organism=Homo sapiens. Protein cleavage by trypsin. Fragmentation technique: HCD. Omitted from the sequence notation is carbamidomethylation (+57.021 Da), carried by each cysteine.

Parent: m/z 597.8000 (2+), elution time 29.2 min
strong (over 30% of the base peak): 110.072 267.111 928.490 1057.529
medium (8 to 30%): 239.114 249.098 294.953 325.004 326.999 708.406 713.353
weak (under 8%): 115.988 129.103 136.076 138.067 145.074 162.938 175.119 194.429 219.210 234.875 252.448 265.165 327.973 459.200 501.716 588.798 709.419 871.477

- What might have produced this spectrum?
  HEGYLLYSGR (confidence 0.99)

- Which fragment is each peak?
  {"110.07": "immonium H", "136.08": "immonium Y", "175.12": "y(1)", "239.11": "a(2)", "249.10": "b(2)-H2O", "267.11": "b(2)", "588.80": "parent-H2O++", "708.41": "y(6)", "713.35": "b(6)", "871.48": "y(7)", "928.49": "y(8)", "1057.53": "y(9)"}

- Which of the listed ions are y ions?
  y1, y6, y7, y8 and y9.